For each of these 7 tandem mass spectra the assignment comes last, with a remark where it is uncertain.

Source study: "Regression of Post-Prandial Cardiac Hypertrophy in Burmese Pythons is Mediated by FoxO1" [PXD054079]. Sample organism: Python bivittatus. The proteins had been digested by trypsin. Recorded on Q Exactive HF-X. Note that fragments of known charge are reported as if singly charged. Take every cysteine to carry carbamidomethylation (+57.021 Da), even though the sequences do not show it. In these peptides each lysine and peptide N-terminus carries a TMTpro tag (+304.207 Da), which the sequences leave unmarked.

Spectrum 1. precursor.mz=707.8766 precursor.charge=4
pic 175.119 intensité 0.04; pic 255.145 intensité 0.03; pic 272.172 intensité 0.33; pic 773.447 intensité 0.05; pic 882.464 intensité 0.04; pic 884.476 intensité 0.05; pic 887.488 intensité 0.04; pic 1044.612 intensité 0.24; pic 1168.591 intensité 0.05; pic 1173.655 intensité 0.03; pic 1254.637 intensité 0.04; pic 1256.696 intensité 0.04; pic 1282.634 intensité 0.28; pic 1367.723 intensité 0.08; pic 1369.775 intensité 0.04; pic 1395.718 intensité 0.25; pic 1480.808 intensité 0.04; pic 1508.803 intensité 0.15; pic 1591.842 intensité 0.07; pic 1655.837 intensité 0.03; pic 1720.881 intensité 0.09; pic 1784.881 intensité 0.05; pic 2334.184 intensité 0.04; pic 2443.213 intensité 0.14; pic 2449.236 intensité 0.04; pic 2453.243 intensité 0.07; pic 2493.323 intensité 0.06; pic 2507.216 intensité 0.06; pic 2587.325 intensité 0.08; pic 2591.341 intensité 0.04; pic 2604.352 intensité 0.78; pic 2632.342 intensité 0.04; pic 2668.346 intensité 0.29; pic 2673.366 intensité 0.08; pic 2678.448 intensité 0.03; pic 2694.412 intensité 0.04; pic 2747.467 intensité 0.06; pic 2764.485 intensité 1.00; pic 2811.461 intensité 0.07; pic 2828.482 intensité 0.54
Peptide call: YREEASQNLLM(+15.99)EPNKEPR - secure, 99%
PTMs: oxidation on M11
Error: -0.4 ppm
Bond coverage: 9 of 17
Taxon: Python bivittatus
Matched peaks:
pic 175.119 intensité 0.04 [y1]; pic 255.145 intensité 0.03 [y2-NH3]; pic 272.172 intensité 0.33 [y2]; pic 773.447 intensité 0.05 [internal EPNK]; pic 882.464 intensité 0.04 [b4]; pic 884.476 intensité 0.05 [?]; pic 887.488 intensité 0.04 [?]; pic 1044.612 intensité 0.24 [y6]; pic 1168.591 intensité 0.05 [b7]; pic 1173.655 intensité 0.03 [y7]; pic 1254.637 intensité 0.04 [a8]; pic 1256.696 intensité 0.04 [y8-CH4SO]; pic 1282.634 intensité 0.28 [b8]; pic 1367.723 intensité 0.08 [a9]; pic 1369.775 intensité 0.04 [y9-CH4SO]; pic 1395.718 intensité 0.25 [b9]; pic 1480.808 intensité 0.04 [a10]; pic 1508.803 intensité 0.15 [b10]; pic 1591.842 intensité 0.07 [b11-CH4SO]; pic 1655.837 intensité 0.03 [b11]; pic 1720.881 intensité 0.09 [b12-CH4SO]; pic 1784.881 intensité 0.05 [b12]; pic 2334.184 intensité 0.04 [?]; pic 2443.213 intensité 0.14 [?]; pic 2449.236 intensité 0.04 [?]; pic 2453.243 intensité 0.07 [?]; pic 2493.323 intensité 0.06 [b16-CH4SO]; pic 2507.216 intensité 0.06 [?]; pic 2587.325 intensité 0.08 [?]; pic 2591.341 intensité 0.04 [?]; pic 2604.352 intensité 0.78 [?]; pic 2632.342 intensité 0.04 [?]; pic 2668.346 intensité 0.29 [?]; pic 2673.366 intensité 0.08 [?]; pic 2678.448 intensité 0.03 [?]; pic 2694.412 intensité 0.04 [?]; pic 2747.467 intensité 0.06 [?]; pic 2764.485 intensité 1.00 [?]; pic 2811.461 intensité 0.07 [?]; pic 2828.482 intensité 0.54 [precursor]

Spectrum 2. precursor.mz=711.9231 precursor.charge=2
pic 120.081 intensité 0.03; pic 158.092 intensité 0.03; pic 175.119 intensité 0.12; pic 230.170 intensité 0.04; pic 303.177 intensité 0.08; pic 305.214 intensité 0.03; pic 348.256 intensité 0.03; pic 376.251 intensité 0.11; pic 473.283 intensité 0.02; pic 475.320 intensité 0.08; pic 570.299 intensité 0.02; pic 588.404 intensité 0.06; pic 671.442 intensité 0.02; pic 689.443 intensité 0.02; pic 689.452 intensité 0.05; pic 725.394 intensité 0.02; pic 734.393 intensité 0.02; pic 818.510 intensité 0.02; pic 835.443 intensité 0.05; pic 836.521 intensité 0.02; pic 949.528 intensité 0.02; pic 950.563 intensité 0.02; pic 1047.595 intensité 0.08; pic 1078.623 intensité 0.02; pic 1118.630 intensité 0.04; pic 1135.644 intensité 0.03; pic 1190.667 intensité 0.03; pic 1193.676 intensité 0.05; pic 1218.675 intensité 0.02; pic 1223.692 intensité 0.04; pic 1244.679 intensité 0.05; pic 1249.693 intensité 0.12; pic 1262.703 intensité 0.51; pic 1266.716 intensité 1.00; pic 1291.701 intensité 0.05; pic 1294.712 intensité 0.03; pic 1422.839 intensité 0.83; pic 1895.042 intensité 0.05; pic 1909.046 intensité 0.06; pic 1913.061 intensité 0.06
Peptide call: AVITFNQGIR - secure, 99%
PTMs: only the fixed ones
Error: +0.1 ppm
Bond coverage: 9 of 9
Taxon: Python bivittatus
Matched peaks:
pic 120.081 intensité 0.03 [imm. F]; pic 158.092 intensité 0.03 [y1-NH3]; pic 175.119 intensité 0.12 [y1]; pic 230.170 intensité 0.04 [?]; pic 303.177 intensité 0.08 [?]; pic 305.214 intensité 0.03 [intact tag]; pic 348.256 intensité 0.03 [a1]; pic 376.251 intensité 0.11 [b1]; pic 473.283 intensité 0.02 [y4]; pic 475.320 intensité 0.08 [b2]; pic 570.299 intensité 0.02 [y5-NH3]; pic 588.404 intensité 0.06 [b3]; pic 671.442 intensité 0.02 [b4-H2O]; pic 689.443 intensité 0.02 [?]; pic 689.452 intensité 0.05 [b4]; pic 725.394 intensité 0.02 [?]; pic 734.393 intensité 0.02 [y6]; pic 818.510 intensité 0.02 [b5-H2O]; pic 835.443 intensité 0.05 [y7]; pic 836.521 intensité 0.02 [b5]; pic 949.528 intensité 0.02 [?]; pic 950.563 intensité 0.02 [b6]; pic 1047.595 intensité 0.08 [y9]; pic 1078.623 intensité 0.02 [b7]; pic 1118.630 intensité 0.04 [?]; pic 1135.644 intensité 0.03 [b8]; pic 1190.667 intensité 0.03 [?]; pic 1193.676 intensité 0.05 [?]; pic 1218.675 intensité 0.02 [?]; pic 1223.692 intensité 0.04 [?]; pic 1244.679 intensité 0.05 [?]; pic 1249.693 intensité 0.12 [?]; pic 1262.703 intensité 0.51 [?]; pic 1266.716 intensité 1.00 [?]; pic 1291.701 intensité 0.05 [?]; pic 1294.712 intensité 0.03 [?]; pic 1422.839 intensité 0.83 [precursor]; pic 1895.042 intensité 0.05 [?]; pic 1909.046 intensité 0.06 [?]; pic 1913.061 intensité 0.06 [?]

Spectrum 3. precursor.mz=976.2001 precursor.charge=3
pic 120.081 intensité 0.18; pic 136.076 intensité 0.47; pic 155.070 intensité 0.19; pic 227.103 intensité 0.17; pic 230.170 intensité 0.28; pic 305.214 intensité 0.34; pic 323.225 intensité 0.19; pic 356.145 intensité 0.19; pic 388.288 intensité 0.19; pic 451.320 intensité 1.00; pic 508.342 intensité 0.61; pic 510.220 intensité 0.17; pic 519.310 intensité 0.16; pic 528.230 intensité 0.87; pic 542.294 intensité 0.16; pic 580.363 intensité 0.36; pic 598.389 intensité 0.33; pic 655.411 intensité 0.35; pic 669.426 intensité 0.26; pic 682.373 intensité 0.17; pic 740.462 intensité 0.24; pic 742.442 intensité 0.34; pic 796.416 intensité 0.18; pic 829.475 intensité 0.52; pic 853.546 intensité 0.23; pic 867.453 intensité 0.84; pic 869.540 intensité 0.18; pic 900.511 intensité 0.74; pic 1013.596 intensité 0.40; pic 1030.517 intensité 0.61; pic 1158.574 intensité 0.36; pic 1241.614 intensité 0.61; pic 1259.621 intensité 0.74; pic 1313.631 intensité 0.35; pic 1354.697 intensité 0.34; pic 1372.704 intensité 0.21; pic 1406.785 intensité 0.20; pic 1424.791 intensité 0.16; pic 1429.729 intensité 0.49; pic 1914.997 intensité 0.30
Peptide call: DVYGGAYQTLGLSGNLIASSFGK - secure, 99%
PTMs: only the fixed ones
Error: +1.8 ppm
Bond coverage: 16 of 22
Taxon: Python bivittatus
Matched peaks:
pic 120.081 intensité 0.18 [imm. F]; pic 136.076 intensité 0.47 [imm. Y]; pic 155.070 intensité 0.19 [?]; pic 227.103 intensité 0.17 [?]; pic 230.170 intensité 0.28 [?]; pic 305.214 intensité 0.34 [intact tag]; pic 323.225 intensité 0.19 [?]; pic 356.145 intensité 0.19 [?]; pic 388.288 intensité 0.19 [?]; pic 451.320 intensité 1.00 [y1]; pic 508.342 intensité 0.61 [y2]; pic 510.220 intensité 0.17 [?]; pic 519.310 intensité 0.16 [b2]; pic 528.230 intensité 0.87 [?]; pic 542.294 intensité 0.16 [?]; pic 580.363 intensité 0.36 [?]; pic 598.389 intensité 0.33 [?]; pic 655.411 intensité 0.35 [y3]; pic 669.426 intensité 0.26 [?]; pic 682.373 intensité 0.17 [b3]; pic 740.462 intensité 0.24 [?]; pic 742.442 intensité 0.34 [y4]; pic 796.416 intensité 0.18 [b5]; pic 829.475 intensité 0.52 [y5]; pic 853.546 intensité 0.23 [?]; pic 867.453 intensité 0.84 [b6]; pic 869.540 intensité 0.18 [?]; pic 900.511 intensité 0.74 [y6]; pic 1013.596 intensité 0.40 [y7]; pic 1030.517 intensité 0.61 [b7]; pic 1158.574 intensité 0.36 [b8]; pic 1241.614 intensité 0.61 [b9-H2O]; pic 1259.621 intensité 0.74 [b9]; pic 1313.631 intensité 0.35 [?]; pic 1354.697 intensité 0.34 [b10-H2O]; pic 1372.704 intensité 0.21 [b10]; pic 1406.785 intensité 0.20 [?]; pic 1424.791 intensité 0.16 [?]; pic 1429.729 intensité 0.49 [b11]; pic 1914.997 intensité 0.30 [?]

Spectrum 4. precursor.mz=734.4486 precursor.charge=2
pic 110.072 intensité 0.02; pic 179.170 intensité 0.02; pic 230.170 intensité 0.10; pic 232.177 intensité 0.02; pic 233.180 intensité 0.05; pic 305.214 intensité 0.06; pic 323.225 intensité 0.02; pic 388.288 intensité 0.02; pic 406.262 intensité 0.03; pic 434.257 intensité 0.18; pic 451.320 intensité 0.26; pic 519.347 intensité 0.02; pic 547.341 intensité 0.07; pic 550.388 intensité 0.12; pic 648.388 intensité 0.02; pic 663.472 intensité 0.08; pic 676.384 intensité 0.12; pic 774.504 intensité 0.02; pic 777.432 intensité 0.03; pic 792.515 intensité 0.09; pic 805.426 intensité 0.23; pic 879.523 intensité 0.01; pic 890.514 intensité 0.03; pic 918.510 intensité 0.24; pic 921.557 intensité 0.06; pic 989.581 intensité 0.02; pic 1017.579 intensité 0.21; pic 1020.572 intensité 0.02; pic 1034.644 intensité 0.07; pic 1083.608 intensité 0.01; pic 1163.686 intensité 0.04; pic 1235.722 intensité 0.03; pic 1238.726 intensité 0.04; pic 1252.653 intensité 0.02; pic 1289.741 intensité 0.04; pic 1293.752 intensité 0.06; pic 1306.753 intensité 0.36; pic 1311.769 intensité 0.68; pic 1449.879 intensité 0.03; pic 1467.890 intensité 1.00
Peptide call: ELEELVK - secure, 99%
PTMs: only the fixed ones
Error: -1.0 ppm
Bond coverage: 6 of 6
Matched peaks:
pic 110.072 intensité 0.02 [?]; pic 179.170 intensité 0.02 [?]; pic 230.170 intensité 0.10 [?]; pic 232.177 intensité 0.02 [?]; pic 233.180 intensité 0.05 [?]; pic 305.214 intensité 0.06 [intact tag]; pic 323.225 intensité 0.02 [?]; pic 388.288 intensité 0.02 [?]; pic 406.262 intensité 0.03 [a1]; pic 434.257 intensité 0.18 [b1]; pic 451.320 intensité 0.26 [y1]; pic 519.347 intensité 0.02 [a2]; pic 547.341 intensité 0.07 [b2]; pic 550.388 intensité 0.12 [y2]; pic 648.388 intensité 0.02 [a3]; pic 663.472 intensité 0.08 [y3]; pic 676.384 intensité 0.12 [b3]; pic 774.504 intensité 0.02 [y4-H2O]; pic 777.432 intensité 0.03 [a4]; pic 792.515 intensité 0.09 [y4]; pic 805.426 intensité 0.23 [b4]; pic 879.523 intensité 0.01 [?]; pic 890.514 intensité 0.03 [a5]; pic 918.510 intensité 0.24 [b5]; pic 921.557 intensité 0.06 [y5]; pic 989.581 intensité 0.02 [a6]; pic 1017.579 intensité 0.21 [b6]; pic 1020.572 intensité 0.02 [?]; pic 1034.644 intensité 0.07 [y6]; pic 1083.608 intensité 0.01 [?]; pic 1163.686 intensité 0.04 [?]; pic 1235.722 intensité 0.03 [?]; pic 1238.726 intensité 0.04 [?]; pic 1252.653 intensité 0.02 [?]; pic 1289.741 intensité 0.04 [?]; pic 1293.752 intensité 0.06 [?]; pic 1306.753 intensité 0.36 [?]; pic 1311.769 intensité 0.68 [?]; pic 1449.879 intensité 0.03 [?]; pic 1467.890 intensité 1.00 [precursor]

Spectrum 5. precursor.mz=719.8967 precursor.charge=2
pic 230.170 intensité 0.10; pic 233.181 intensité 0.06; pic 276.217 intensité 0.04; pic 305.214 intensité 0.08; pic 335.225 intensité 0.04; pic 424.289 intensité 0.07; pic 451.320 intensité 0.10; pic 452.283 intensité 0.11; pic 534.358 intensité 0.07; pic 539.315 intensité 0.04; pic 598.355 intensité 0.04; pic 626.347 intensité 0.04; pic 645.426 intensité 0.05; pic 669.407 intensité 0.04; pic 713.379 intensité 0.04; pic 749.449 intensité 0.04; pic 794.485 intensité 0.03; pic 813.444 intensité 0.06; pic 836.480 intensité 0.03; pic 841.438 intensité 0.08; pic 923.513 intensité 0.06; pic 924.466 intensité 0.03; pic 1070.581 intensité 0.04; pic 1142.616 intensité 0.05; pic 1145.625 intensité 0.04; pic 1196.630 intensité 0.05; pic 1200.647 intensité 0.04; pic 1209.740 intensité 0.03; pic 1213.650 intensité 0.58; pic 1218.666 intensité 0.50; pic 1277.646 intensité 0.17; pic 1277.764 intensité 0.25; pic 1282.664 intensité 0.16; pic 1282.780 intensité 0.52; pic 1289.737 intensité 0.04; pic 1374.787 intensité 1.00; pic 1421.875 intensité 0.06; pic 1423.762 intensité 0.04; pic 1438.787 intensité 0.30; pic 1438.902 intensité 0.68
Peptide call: FSSSQM(+15.99)K - probable, 90%
PTMs: oxidation on M6
Error: +0.4 ppm
Bond coverage: 6 of 6
Taxon: Python bivittatus
Matched peaks:
pic 230.170 intensité 0.10 [?]; pic 233.181 intensité 0.06 [?]; pic 276.217 intensité 0.04 [?]; pic 305.214 intensité 0.08 [intact tag]; pic 335.225 intensité 0.04 [?]; pic 424.289 intensité 0.07 [a1]; pic 451.320 intensité 0.10 [y1]; pic 452.283 intensité 0.11 [b1]; pic 534.358 intensité 0.07 [y2-CH4SO]; pic 539.315 intensité 0.04 [b2]; pic 598.355 intensité 0.04 [y2]; pic 626.347 intensité 0.04 [b3]; pic 645.426 intensité 0.05 [?]; pic 669.407 intensité 0.04 [?]; pic 713.379 intensité 0.04 [b4]; pic 749.449 intensité 0.04 [y4-CH4SO]; pic 794.485 intensité 0.03 [?]; pic 813.444 intensité 0.06 [y4]; pic 836.480 intensité 0.03 [y5-CH4SO]; pic 841.438 intensité 0.08 [b5]; pic 923.513 intensité 0.06 [y6-CH4SO]; pic 924.466 intensité 0.03 [b6-CH4SO]; pic 1070.581 intensité 0.04 [?]; pic 1142.616 intensité 0.05 [?]; pic 1145.625 intensité 0.04 [?]; pic 1196.630 intensité 0.05 [?]; pic 1200.647 intensité 0.04 [?]; pic 1209.740 intensité 0.03 [?]; pic 1213.650 intensité 0.58 [?]; pic 1218.666 intensité 0.50 [?]; pic 1277.646 intensité 0.17 [?]; pic 1277.764 intensité 0.25 [?]; pic 1282.664 intensité 0.16 [?]; pic 1282.780 intensité 0.52 [?]; pic 1289.737 intensité 0.04 [?]; pic 1374.787 intensité 1.00 [?]; pic 1421.875 intensité 0.06 [?]; pic 1423.762 intensité 0.04 [?]; pic 1438.787 intensité 0.30 [precursor]; pic 1438.902 intensité 0.68 [?]

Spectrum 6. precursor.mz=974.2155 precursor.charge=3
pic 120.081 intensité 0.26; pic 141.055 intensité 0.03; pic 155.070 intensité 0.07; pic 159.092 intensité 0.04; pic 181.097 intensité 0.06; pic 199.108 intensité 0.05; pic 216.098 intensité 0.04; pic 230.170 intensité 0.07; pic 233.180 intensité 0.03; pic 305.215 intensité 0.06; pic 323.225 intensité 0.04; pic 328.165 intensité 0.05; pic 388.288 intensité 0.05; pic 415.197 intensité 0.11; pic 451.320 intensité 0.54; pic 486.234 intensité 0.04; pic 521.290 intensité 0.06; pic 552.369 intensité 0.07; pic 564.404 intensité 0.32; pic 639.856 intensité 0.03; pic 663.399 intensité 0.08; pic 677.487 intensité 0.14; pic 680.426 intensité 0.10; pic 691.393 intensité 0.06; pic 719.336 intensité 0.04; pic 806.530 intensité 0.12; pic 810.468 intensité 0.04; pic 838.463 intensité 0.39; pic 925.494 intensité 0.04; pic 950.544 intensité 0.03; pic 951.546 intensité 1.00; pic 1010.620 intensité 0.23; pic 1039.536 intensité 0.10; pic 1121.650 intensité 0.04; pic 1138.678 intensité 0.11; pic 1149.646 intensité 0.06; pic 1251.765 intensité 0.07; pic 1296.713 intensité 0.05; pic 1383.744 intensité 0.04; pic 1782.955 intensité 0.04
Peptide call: TDLGFLPTFSASQLQGFELLK - secure, 99%
PTMs: only the fixed ones
Error: +0.1 ppm
Bond coverage: 14 of 20
Taxon: Python bivittatus
Matched peaks:
pic 120.081 intensité 0.26 [imm. F]; pic 141.055 intensité 0.03 [?]; pic 155.070 intensité 0.07 [?]; pic 159.092 intensité 0.04 [?]; pic 181.097 intensité 0.06 [internal PT-H2O]; pic 199.108 intensité 0.05 [internal PT]; pic 216.098 intensité 0.04 [internal SQ]; pic 230.170 intensité 0.07 [?]; pic 233.180 intensité 0.03 [?]; pic 305.215 intensité 0.06 [intact tag]; pic 323.225 intensité 0.04 [?]; pic 328.165 intensité 0.05 [?]; pic 388.288 intensité 0.05 [?]; pic 415.197 intensité 0.11 [?]; pic 451.320 intensité 0.54 [y1]; pic 486.234 intensité 0.04 [?]; pic 521.290 intensité 0.06 [b2]; pic 552.369 intensité 0.07 [?]; pic 564.404 intensité 0.32 [y2]; pic 639.856 intensité 0.03 [?]; pic 663.399 intensité 0.08 [a4]; pic 677.487 intensité 0.14 [y3]; pic 680.426 intensité 0.10 [?]; pic 691.393 intensité 0.06 [b4]; pic 719.336 intensité 0.04 [?]; pic 806.530 intensité 0.12 [y4]; pic 810.468 intensité 0.04 [a5]; pic 838.463 intensité 0.39 [b5]; pic 925.494 intensité 0.04 [?]; pic 950.544 intensité 0.03 [?]; pic 951.546 intensité 1.00 [b6]; pic 1010.620 intensité 0.23 [y6]; pic 1039.536 intensité 0.10 [?]; pic 1121.650 intensité 0.04 [y7-NH3]; pic 1138.678 intensité 0.11 [y7]; pic 1149.646 intensité 0.06 [b8]; pic 1251.765 intensité 0.07 [y8]; pic 1296.713 intensité 0.05 [b9]; pic 1383.744 intensité 0.04 [b10]; pic 1782.955 intensité 0.04 [b14]

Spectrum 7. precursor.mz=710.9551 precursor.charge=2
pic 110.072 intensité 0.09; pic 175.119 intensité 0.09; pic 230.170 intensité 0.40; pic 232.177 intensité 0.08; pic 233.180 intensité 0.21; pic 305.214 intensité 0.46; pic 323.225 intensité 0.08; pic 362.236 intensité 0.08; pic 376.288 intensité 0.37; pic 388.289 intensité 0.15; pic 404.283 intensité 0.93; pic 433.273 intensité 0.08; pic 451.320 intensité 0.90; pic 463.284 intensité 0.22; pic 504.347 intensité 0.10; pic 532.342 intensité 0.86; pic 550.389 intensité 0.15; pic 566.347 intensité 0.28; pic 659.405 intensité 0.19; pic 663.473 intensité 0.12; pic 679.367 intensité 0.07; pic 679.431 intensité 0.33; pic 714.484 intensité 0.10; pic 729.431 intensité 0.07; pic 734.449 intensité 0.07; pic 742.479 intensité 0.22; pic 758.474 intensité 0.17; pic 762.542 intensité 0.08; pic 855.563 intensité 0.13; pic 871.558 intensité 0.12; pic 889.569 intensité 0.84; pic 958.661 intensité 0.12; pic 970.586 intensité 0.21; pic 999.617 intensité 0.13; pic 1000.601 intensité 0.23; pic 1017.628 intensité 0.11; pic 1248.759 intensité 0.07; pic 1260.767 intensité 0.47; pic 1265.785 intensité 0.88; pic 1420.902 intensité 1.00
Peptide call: VQPILDK - uncertain, 50%; or VQPLLDK - uncertain, 50%
Matched peaks, assuming the first:
pic 110.072 intensité 0.09 [?]; pic 175.119 intensité 0.09 [?]; pic 230.170 intensité 0.40 [?]; pic 232.177 intensité 0.08 [?]; pic 233.180 intensité 0.21 [?]; pic 305.214 intensité 0.46 [intact tag]; pic 323.225 intensité 0.08 [?]; pic 362.236 intensité 0.08 [?]; pic 376.288 intensité 0.37 [a1]; pic 388.289 intensité 0.15 [?]; pic 404.283 intensité 0.93 [b1]; pic 433.273 intensité 0.08 [?]; pic 451.320 intensité 0.90 [y1]; pic 463.284 intensité 0.22 [?]; pic 504.347 intensité 0.10 [a2]; pic 532.342 intensité 0.86 [b2]; pic 550.389 intensité 0.15 [?]; pic 566.347 intensité 0.28 [y2]; pic 659.405 intensité 0.19 [?]; pic 663.473 intensité 0.12 [?]; pic 679.367 intensité 0.07 [?]; pic 679.431 intensité 0.33 [y3]; pic 714.484 intensité 0.10 [a4]; pic 729.431 intensité 0.07 [?]; pic 734.449 intensité 0.07 [?]; pic 742.479 intensité 0.22 [b4]; pic 758.474 intensité 0.17 [?]; pic 762.542 intensité 0.08 [?]; pic 855.563 intensité 0.13 [b5]; pic 871.558 intensité 0.12 [y5-H2O]; pic 889.569 intensité 0.84 [y5]; pic 958.661 intensité 0.12 [?]; pic 970.586 intensité 0.21 [b6]; pic 999.617 intensité 0.13 [y6-H2O]; pic 1000.601 intensité 0.23 [y6-NH3]; pic 1017.628 intensité 0.11 [y6]; pic 1248.759 intensité 0.07 [?]; pic 1260.767 intensité 0.47 [?]; pic 1265.785 intensité 0.88 [?]; pic 1420.902 intensité 1.00 [precursor]